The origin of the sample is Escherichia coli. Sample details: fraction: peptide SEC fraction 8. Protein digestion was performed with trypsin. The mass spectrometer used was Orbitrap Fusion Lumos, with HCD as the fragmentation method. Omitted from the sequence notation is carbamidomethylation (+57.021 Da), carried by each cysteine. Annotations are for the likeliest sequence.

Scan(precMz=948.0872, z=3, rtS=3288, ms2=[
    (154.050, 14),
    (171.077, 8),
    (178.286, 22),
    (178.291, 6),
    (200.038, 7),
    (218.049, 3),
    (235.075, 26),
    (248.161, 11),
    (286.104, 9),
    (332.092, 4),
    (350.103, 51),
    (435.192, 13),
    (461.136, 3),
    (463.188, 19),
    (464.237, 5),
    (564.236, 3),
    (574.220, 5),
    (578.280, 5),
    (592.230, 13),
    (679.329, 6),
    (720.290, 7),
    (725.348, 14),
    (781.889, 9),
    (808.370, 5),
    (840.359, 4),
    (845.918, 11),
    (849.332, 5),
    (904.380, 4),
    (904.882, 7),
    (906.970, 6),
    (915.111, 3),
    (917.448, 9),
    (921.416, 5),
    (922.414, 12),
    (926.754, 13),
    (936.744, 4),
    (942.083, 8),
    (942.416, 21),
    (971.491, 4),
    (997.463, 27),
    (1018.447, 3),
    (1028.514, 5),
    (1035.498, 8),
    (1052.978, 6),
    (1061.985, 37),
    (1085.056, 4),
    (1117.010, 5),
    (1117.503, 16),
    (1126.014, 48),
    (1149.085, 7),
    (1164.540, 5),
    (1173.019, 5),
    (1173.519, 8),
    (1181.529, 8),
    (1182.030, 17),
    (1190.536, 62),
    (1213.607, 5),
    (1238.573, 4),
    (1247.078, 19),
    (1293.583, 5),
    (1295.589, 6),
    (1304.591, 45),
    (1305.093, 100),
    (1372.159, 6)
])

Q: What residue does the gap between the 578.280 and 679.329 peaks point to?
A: Gap 101.049: threonine (T), residue mass 101.048.

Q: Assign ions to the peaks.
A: 171.077 [b2-CH4SO], 235.075 [b2], 248.161 [y2], 286.104 [b3-CH4SO], 332.092 [b3-H2O], 350.103 [b3], 435.192 [a4], 463.188 [b4], 464.237 [y4], 564.236 [a5], 574.220 [b5-H2O], 578.280 [y5], 592.230 [b5], 679.329 [y6], 720.290 [b6], 725.348 [y12(2+)], 781.889 [y13(2+)], 808.370 [y7], 845.918 [y14(2+)], 849.332 [b7], 904.380 [b14(2+)], 904.882 [b14(2+) M+1], 917.448 [y15(2+)], 922.414 [y8], 926.754 [precursor-CH4SO(3+)], 942.083 [precursor-H2O(3+)], 942.416 [precursor-NH3(3+)], 997.463 [y16(2+)], 1035.498 [y9], 1052.978 [y17-H2O(2+)], 1061.985 [y17(2+)], 1117.010 [y18-H2O(2+)], 1117.503 [y18-NH3(2+)], 1126.014 [y18(2+)], 1164.540 [y10], 1181.529 [y19-H2O(2+)], 1182.030 [y19-NH3(2+)], 1190.536 [y19(2+)], 1238.573 [y20-NH3(2+)], 1247.078 [y20(2+)], 1293.583 [y11], 1295.589 [y21-H2O(2+)], 1304.591 [y21(2+)], 1305.093 [y21(2+) M+1]

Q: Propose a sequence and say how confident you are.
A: SM(+15.99)DLEQECE(+14.02)QLREELNETNSETK - very likely

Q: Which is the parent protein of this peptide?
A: DNA-directed RNA polymerase subunit beta' (rpoC, P0A8T8), residues 191 to 213.